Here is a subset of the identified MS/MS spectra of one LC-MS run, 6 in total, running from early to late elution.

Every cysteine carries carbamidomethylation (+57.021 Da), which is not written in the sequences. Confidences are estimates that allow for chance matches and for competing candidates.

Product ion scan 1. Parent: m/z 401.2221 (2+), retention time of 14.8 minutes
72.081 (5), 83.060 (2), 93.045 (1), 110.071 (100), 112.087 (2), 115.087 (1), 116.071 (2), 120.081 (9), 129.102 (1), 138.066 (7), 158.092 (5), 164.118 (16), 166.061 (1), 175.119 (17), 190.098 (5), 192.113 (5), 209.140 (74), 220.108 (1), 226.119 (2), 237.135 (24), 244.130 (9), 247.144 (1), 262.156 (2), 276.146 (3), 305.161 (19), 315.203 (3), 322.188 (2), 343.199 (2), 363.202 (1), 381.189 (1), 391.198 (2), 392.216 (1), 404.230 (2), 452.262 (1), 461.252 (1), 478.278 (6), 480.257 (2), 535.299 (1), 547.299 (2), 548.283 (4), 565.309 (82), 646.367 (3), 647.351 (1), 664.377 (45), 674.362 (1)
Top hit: HVSGVFR - 0.99
Elemental formula: C36H56N12O9
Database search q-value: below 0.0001
Neutral mass: 800.430 Da
Order not shown by the fragments: none
Marked peaks: 110.071 immonium H, 565.309 y5, 209.140 a2, 664.377 y6, 237.135 b2, 305.161 y2-NH3, 175.119 y1, 244.130 VSG internal, 120.081 immonium F, 478.278 y4, 158.092 y1-NH3, 72.081 immonium V, 548.283 y5-NH3, 646.367 y6-H2O, 547.299 y5-H2O, 322.188 y2, 226.119 VSG-H2O internal, 480.257 b5, 112.087 immonium R-NH3, 391.198 SGVF internal, 404.230 y3-NH3, 343.199 VSGV internal, 452.262 a5, 647.351 y6-NH3, 461.252 y4-NH3, 392.216 p-H2O(2+), 381.189 b4, 247.144 VF internal

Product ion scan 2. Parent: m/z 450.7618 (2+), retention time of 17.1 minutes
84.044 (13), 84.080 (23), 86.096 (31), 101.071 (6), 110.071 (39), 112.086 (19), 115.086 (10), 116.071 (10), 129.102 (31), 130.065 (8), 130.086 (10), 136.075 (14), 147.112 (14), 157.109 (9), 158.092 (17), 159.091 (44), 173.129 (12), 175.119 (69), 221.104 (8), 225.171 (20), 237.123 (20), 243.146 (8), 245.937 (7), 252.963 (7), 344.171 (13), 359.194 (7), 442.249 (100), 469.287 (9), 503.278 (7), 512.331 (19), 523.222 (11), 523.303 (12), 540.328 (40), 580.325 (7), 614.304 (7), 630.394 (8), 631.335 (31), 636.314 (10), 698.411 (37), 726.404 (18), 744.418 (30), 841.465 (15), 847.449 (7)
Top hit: RIQAAWR - 0.99
Elemental formula: C40H65N15O9
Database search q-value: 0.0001
Neutral mass: 899.509 Da
Order not shown by the fragments: none
Marked peaks: 442.249 p-NH3(2+), 175.119 y1, 159.091 immonium W, 540.328 b5, 698.411 a6, 631.335 y5, 86.096 immonium L/I, 744.418 y6, 112.086 immonium R-NH3, 512.331 a5, 726.404 b6, 158.092 y1-NH3, 84.044 immonium Q-NH3, 344.171 y2-NH3, 523.303 b5-NH3, 469.287 b4, 157.109 y1-H2O, 503.278 y4, 614.304 y5-NH3, 101.071 immonium Q

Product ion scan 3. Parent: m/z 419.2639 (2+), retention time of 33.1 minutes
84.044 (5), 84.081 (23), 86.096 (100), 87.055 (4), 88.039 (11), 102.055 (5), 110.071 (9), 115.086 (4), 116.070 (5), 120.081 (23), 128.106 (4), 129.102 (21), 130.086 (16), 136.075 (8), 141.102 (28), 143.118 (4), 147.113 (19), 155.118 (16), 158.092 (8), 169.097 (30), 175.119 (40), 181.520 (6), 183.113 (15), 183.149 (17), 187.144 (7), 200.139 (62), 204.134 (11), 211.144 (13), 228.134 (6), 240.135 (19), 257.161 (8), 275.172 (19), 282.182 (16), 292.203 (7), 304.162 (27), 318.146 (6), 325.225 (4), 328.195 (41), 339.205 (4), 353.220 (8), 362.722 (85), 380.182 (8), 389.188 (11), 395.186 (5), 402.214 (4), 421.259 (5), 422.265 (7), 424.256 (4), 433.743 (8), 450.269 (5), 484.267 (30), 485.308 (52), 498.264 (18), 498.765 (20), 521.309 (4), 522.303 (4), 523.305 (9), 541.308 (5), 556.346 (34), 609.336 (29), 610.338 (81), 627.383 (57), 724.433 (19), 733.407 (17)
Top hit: LPAAPLAGK - 0.99
Elemental formula: C39H68N10O10
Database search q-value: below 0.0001
Neutral mass: 836.513 Da
Order not shown by the fragments: none
Marked peaks: 86.096 immonium L/I, 362.722 y8(2+), 627.383 y7, 485.308 y5, 556.346 y6, 84.081 immonium K-NH3, 129.102 y1-H2O, 724.433 y8, 275.172 y3, 240.135 PAA internal, 147.113 y1, 183.149 a2, 130.086 y1-NH3, 282.182 b3, 211.144 b2, 204.134 y2, 257.161 y3-H2O, 353.220 b4, 450.269 b5, 521.309 PAAPLA internal, 325.225 a4, 339.205 PLAG internal

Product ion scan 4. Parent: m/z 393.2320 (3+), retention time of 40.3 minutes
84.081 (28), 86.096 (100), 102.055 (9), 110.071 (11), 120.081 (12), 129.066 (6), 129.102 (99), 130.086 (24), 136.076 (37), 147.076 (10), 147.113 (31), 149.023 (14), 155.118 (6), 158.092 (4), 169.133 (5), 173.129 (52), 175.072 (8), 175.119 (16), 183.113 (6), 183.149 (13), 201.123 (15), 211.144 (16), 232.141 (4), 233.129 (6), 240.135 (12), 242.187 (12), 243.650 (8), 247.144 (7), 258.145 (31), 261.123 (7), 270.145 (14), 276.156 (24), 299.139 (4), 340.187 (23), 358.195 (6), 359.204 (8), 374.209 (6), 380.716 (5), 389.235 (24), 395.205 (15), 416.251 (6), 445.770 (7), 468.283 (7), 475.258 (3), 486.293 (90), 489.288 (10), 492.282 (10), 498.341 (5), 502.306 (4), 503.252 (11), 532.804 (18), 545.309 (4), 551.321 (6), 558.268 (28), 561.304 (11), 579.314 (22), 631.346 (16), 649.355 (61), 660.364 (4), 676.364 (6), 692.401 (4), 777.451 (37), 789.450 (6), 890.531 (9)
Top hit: LSSLKYPLEK - 0.99
Elemental formula: C55H92N12O16
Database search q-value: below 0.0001
Neutral mass: 1176.674 Da
Order not shown by the fragments: none
Marked peaks: 86.096 immonium L/I, 129.102 y1-H2O, 486.293 y4, 649.355 y5, 173.129 a2, 777.451 y6, 136.076 immonium Y, 147.113 y1, 258.145 y2-H2O, 84.081 immonium K-NH3, 389.235 y3, 276.156 y2, 130.086 y1-NH3, 340.187 PLE internal, 532.804 y9(2+), 631.346 y5-H2O, 211.144 PL internal, 201.123 b2, 270.145 b3-H2O, 183.149 PL-CO internal, 242.187 LK internal, 503.252 YPLE internal, 489.288 y8(2+), 492.282 SLKY internal, 147.076 SS-CO internal, 102.055 immonium E, 890.531 y7, 175.072 SS internal, 243.650 y4(2+), 468.283 y4-H2O, 445.770 y7(2+), 261.123 YP internal, 233.129 YP-CO internal, 416.251 SSLK internal, 789.450 b7, 183.113 b2-H2O, 374.209 YPL internal, 380.716 y6-NH3(2+), 692.401 b6, 502.306 LKYP internal

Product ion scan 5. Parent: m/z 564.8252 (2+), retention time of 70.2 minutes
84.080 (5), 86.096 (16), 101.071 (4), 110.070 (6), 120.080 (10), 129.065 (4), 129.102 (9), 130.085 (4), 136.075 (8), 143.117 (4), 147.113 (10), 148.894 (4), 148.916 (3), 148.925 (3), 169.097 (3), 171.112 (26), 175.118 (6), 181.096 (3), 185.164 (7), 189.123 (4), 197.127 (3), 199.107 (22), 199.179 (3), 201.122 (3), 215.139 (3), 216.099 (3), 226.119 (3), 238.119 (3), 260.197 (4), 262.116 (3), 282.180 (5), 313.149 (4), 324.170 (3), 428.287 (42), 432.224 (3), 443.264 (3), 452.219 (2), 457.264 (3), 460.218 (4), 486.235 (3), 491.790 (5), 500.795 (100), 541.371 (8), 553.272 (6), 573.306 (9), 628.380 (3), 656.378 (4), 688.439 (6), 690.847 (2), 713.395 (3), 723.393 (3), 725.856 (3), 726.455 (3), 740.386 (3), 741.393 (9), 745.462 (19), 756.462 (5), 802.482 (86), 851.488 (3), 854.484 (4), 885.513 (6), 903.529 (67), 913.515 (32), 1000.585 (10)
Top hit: GAPTGGFLPALK - 0.99
Elemental formula: C53H85N13O14
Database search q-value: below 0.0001
Neutral mass: 1127.636 Da
Order not shown by the fragments: G1-A2, P9-A10
Marked peaks: 500.795 y10(2+), 802.482 y8, 903.529 y9, 428.287 y4, 171.112 PT-CO internal, 199.107 PT internal, 745.462 y7, 86.096 immonium L/I, 1000.585 y10, 147.113 y1, 120.080 immonium F, 573.306 PTGGFL internal, 129.102 y1-H2O, 541.371 y5, 688.439 y6, 885.513 y9-H2O, 491.790 y10-H2O(2+), 84.080 immonium K-NH3, 282.180 LPA internal, 101.071 a2, 260.197 y2, 460.218 PTGGF internal, 313.149 PTGG internal, 130.085 y1-NH3, 129.065 b2, 181.096 PT-H2O internal, 226.119 b3, 169.097 AP internal, 443.264 y9-H2O(2+), 216.099 TGG internal

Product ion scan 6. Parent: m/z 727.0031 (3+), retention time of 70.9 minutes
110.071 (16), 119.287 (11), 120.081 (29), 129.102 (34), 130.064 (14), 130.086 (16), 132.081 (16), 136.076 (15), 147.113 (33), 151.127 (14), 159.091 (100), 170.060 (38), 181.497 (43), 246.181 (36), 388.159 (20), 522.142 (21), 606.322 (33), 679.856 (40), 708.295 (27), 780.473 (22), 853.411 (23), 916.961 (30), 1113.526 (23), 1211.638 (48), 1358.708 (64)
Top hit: WCSCNIFSTQDHAAAAIVK - 0.90
Elemental formula: C94H143N27O29S2
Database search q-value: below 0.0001
Neutral mass: 2177.987 Da
Order not shown by the fragments: W1-I6, S8-D11, H12-I17
Marked peaks: 159.091 immonium W, 1358.708 y13, 1211.638 y12, 679.856 y13(2+), 246.181 y2, 129.102 y1-H2O, 147.113 y1, 606.322 y12(2+), 120.081 immonium F, 780.473 y8, 522.142 CSCN internal, 110.071 immonium H, 130.086 y1-NH3

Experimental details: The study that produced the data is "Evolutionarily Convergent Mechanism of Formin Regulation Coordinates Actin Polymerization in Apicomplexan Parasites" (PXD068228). Organism of origin: Toxoplasma gondii ME49. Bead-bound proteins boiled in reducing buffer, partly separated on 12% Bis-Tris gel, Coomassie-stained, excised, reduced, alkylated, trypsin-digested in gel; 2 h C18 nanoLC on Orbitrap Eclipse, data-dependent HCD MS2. Sample details: strain: ME49; extract: in-gel tryptic digest. The proteins had been digested by trypsin. Mass spectrometer used: Orbitrap Eclipse.